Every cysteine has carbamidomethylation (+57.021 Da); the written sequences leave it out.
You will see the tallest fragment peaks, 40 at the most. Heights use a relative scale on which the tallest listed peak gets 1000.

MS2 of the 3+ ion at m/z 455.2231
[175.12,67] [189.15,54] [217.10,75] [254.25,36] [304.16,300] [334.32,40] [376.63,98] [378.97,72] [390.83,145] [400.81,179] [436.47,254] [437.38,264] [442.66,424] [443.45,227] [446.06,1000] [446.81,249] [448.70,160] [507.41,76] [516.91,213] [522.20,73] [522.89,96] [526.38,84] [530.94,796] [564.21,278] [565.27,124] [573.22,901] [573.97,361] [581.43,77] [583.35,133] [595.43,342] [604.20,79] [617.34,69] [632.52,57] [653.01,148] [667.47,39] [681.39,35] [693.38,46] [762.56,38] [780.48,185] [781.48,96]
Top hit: RRPNFEMEER
How sure: 0.99
Mods: none | Monoisotopic mass: 1362.6463 Da | Cleavages seen: 7 of 9 | Protein: Fructose-1,6-bisphosphatase class 3 (fbp, A6QK04) | Position in protein: 332-341 | Taxon: Staphylococcus aureus | Measured neutral mass: 1362.647 Da | Order taken from the database: P3-F5
Labelled peaks:
y(1) 175.12
y(3)++ 217.10
y(2) 304.16
b(6)++ 400.81
b(4)-NH3 507.41
y(8)++ 526.38
b(8)++ 530.94
y(4) 564.21
y(4) M+1 565.27
b(9)++ 595.43
y(9)++ 604.20
y(5) 693.38

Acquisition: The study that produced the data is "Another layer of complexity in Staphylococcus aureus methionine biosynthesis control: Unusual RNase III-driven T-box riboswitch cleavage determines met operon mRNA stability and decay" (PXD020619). Sample organism: Staphylococcus aureus subsp. aureus str. Newman. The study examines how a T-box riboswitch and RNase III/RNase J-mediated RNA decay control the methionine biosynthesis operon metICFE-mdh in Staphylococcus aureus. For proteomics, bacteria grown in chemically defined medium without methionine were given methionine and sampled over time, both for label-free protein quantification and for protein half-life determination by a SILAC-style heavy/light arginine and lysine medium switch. Sample conditions: strain: Newman; material: cells; medium: chemically defined medium without methionine; treatment: methionine addition after methionine deprivation; dose: 10 mM methionine. Digestion: trypsin. Fragments were measured at unit resolution, so match them within 0.5 m/z.